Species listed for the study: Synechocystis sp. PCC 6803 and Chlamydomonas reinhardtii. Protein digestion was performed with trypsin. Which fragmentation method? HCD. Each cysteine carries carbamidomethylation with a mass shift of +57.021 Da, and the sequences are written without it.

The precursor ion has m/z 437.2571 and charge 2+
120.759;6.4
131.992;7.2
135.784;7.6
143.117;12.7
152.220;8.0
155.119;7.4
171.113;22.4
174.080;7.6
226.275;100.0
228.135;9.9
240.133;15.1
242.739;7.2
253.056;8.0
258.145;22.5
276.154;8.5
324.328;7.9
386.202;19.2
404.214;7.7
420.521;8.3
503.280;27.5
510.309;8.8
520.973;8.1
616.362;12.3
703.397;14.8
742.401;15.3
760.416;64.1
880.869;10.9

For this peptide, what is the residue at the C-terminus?
Lysine, K.

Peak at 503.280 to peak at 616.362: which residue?
The gap equals 113.082 and corresponds to leucine or isoleucine (L/I), which has a residue mass of 113.084.

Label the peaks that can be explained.
y2 +EK (276.154), y3 +Q (404.214), y4 +V (503.280), y5 +I (616.362), y6 +S (703.397), y7 +G (760.416), b2 +LG (171.113), b3 +S (258.145), y3-18 (386.202), y7-18 (742.401), b3-18 (240.133), a2 (143.117), internal-VQ (228.135)

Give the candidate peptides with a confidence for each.
  LGSIVQEK (0.99)

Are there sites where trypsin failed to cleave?
No missed sites.

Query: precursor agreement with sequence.
Using the theoretical m/z of 437.2556, one obtains an error of +3.3 ppm.

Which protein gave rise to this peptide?
Nop domain-containing protein (CHLRE_10g441400v5, A0A2K3DAI9, Chlamydomonas reinhardtii), residues 93 to 100.